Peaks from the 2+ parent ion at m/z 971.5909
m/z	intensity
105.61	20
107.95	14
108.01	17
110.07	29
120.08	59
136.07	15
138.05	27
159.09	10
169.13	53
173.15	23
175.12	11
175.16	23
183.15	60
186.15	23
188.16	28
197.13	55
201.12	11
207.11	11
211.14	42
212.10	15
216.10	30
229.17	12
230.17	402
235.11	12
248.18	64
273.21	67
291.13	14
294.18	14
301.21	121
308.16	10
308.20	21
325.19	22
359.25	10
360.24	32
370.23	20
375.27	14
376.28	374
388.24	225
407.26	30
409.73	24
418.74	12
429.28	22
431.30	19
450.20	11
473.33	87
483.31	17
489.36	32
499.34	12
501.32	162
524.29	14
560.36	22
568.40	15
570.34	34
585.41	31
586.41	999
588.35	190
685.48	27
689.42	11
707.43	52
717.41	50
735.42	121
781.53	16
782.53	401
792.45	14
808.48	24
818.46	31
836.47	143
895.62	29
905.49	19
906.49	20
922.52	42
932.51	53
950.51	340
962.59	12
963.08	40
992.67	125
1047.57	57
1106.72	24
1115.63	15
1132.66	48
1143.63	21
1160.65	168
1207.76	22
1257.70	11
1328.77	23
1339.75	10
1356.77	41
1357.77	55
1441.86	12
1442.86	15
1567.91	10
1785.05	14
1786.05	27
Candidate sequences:
1) [TMT6plex]-ASISFTNPLPVPLK[TMT6plex] - 0.99
Elemental formula: C86[13C]8H154N18[15N]2O23; Precursor mass error: -1.7 ppm; Share of listed intensity explained: 89%; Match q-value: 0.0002; Measured neutral mass: 1941.167 Da; Residues whose order the peaks leave open: none
Peak annotations:
120.08 imm(F)
169.13 int. PV-CO
183.15 int. PL-CO
197.13 int. PV
201.12 int. SI
207.11 int. SF-CO
211.14 int. PL
212.10 int. NP
216.10 int. TN
230.17 intact tag
235.11 int. SF
273.21 a1
294.18 int. PVP
301.21 b1
308.20 int. PLP
325.19 int. NPL
359.25 y1-NH3
360.24 a2
370.23 b2-H2O
376.28 y1
388.24 b2
407.26 int. PLPV
450.20 int. SFTN
473.33 a3
483.31 b3-H2O
489.36 y2
501.32 b3
560.36 a4
568.40 y3-H2O
570.34 b4-H2O
586.41 y3
588.35 b4
685.48 y4
707.43 a5
717.41 b5-H2O
735.42 b5
782.53 y5
808.48 a6
818.46 b6-H2O
836.47 b6
895.62 y6
922.52 a7
932.51 b7-H2O
950.51 b7
962.59 prec-H2O++
963.08 prec-NH3++
992.67 y7
1047.57 b8
1106.72 y8
1132.66 a9
1143.63 b9-NH3
1160.65 b9
1207.76 y9
1257.70 b10
1328.77 a11
1339.75 b11-NH3
1356.77 b11
1357.77 b11 isotope
1441.86 y11
1442.86 y11 isotope

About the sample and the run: Sample from Oreochromis niloticus niloticus. The sample: fraction: 10. Digestion of the proteins employed trypsin. MS instrument: Q Exactive | fragmentation: HCD.